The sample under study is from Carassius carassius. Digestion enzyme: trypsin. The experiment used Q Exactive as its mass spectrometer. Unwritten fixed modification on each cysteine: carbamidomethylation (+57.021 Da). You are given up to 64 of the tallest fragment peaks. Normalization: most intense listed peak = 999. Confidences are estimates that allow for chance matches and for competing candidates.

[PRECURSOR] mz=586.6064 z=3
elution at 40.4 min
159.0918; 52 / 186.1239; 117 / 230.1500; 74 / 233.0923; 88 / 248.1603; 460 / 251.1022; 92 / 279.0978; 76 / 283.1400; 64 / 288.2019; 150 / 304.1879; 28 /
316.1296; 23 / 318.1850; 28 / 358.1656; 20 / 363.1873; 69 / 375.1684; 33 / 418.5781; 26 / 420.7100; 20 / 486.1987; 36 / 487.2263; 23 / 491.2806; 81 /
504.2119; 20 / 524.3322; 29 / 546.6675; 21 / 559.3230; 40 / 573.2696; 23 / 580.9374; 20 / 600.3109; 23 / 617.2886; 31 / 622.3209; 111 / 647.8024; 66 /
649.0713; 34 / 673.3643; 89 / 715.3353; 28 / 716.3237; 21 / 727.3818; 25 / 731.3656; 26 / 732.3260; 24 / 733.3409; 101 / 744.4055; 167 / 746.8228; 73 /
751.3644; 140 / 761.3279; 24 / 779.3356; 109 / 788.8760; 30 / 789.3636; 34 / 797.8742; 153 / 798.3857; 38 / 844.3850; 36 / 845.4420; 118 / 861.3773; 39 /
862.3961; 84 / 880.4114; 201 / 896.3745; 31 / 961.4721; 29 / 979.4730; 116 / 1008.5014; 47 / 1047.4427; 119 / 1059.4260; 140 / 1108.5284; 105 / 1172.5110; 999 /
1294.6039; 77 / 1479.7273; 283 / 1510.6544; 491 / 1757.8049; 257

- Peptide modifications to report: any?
  No, there is none to report.

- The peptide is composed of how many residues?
  Residues: 14.

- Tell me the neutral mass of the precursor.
  M = (m/z − 1.00728) × 3 = 1756.797 Da.

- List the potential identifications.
  YDGKWEVEEMKDTK, 0.99

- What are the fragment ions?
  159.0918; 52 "imm W" / 186.1239; 117 "int(GK)" / 230.1500; 74 "y2-H2O" / 233.0923; 88 "none" / 248.1603; 460 "y2" / 251.1022; 92 "a2" / 279.0978; 76 "b2" / 283.1400; 64 "none" / 288.2019; 150 "none" / 304.1879; 28 "none" /
316.1296; 23 "int(WE)" / 318.1850; 28 "none" / 358.1656; 20 "none" / 363.1873; 69 "y3" / 375.1684; 33 "int(MKD)" / 418.5781; 26 "none" / 420.7100; 20 "none" / 486.1987; 36 "none" / 487.2263; 23 "int(DGKW)" / 491.2806; 81 "y4" /
504.2119; 20 "int(EMKD)" / 524.3322; 29 "none" / 546.6675; 21 "none" / 559.3230; 40 "none" / 573.2696; 23 "none" / 580.9374; 20 "precursor-NH3+++" / 600.3109; 23 "none" / 617.2886; 31 "none" / 622.3209; 111 "y5" / 647.8024; 66 "y10++" /
649.0713; 34 "none" / 673.3643; 89 "none" / 715.3353; 28 "none" / 716.3237; 21 "none" / 727.3818; 25 "none" / 731.3656; 26 "y12-H2O++" / 732.3260; 24 "none" / 733.3409; 101 "none" / 744.4055; 167 "none" / 746.8228; 73 "b12-H2O++" /
751.3644; 140 "y6" / 761.3279; 24 "b6-H2O" / 779.3356; 109 "b6" / 788.8760; 30 "y13-H2O++" / 789.3636; 34 "y13-NH3++" / 797.8742; 153 "y13++" / 798.3857; 38 "none" / 844.3850; 36 "none" / 845.4420; 118 "none" / 861.3773; 39 "b7-NH3" /
862.3961; 84 "y7-H2O" / 880.4114; 201 "y7" / 896.3745; 31 "none" / 961.4721; 29 "y8-H2O" / 979.4730; 116 "y8" / 1008.5014; 47 "none" / 1047.4427; 119 "none" / 1059.4260; 140 "none" / 1108.5284; 105 "y9" / 1172.5110; 999 "none" /
1294.6039; 77 "y10" / 1479.7273; 283 "y12" / 1510.6544; 491 "b12" / 1757.8049; 257 "precursor"